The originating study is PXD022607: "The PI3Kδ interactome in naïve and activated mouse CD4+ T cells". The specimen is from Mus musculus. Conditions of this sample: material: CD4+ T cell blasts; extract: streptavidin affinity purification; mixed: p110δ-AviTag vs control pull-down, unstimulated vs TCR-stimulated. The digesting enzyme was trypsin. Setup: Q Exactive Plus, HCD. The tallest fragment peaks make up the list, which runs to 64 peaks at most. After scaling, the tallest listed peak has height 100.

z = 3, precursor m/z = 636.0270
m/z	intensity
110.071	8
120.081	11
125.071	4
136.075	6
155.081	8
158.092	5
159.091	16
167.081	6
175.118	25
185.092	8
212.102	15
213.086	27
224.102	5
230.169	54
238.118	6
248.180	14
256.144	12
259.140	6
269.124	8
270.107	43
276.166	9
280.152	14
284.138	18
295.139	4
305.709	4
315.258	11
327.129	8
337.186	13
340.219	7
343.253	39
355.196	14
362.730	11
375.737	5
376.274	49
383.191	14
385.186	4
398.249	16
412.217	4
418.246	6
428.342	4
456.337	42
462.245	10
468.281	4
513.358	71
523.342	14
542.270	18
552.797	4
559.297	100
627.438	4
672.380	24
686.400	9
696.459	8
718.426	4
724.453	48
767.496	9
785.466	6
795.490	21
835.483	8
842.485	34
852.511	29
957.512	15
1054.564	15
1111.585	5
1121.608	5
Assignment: [+229.1629]-LLGPNAGPDGLIPWTR - 0.99
Modified residues: a TMT 6/10/11-plex tag on the N-terminus; Monoisotopic mass: 1905.0675 Da; Precursor mass error: -4.4 ppm; Explained intensity: 78%; Bond coverage: 14 of 15; Species: Mus musculus; Order not shown by the fragments: P4-N5
Fragment annotation:
110.071	8	none
120.081	11	none
125.071	4	none
136.075	6	none
155.081	8	GP internal
158.092	5	y1-NH3
159.091	16	imm W
167.081	6	none
175.118	25	y1
185.092	8	PD-CO internal
212.102	15	PN internal
213.086	27	PD internal
224.102	5	none
230.169	54	whole tag
238.118	6	none
248.180	14	none
256.144	12	PW-CO internal
259.140	6	y2-NH3
269.124	8	GPN internal
270.107	43	GPD internal
276.166	9	y2
280.152	14	y4²⁺
284.138	18	PW internal
295.139	4	none
305.709	4	none
315.258	11	a1
327.129	8	GPDG internal
337.186	13	none
340.219	7	none
343.253	39	b1
355.196	14	none
362.730	11	none
375.737	5	none
376.274	49	none
383.191	14	PDGL internal
385.186	4	PWT internal
398.249	16	none
412.217	4	none
418.246	6	none
428.342	4	a2
456.337	42	b2
462.245	10	y3
468.281	4	none
513.358	71	b3
523.342	14	none
542.270	18	y4-NH3
552.797	4	none
559.297	100	y4
627.438	4	none
672.380	24	y5
686.400	9	none
696.459	8	a5
718.426	4	none
724.453	48	b5
767.496	9	a6
785.466	6	y6
795.490	21	b6
835.483	8	b7-NH3
842.485	34	y7
852.511	29	b7
957.512	15	y8
1054.564	15	y9
1111.585	5	y10
1121.608	5	b10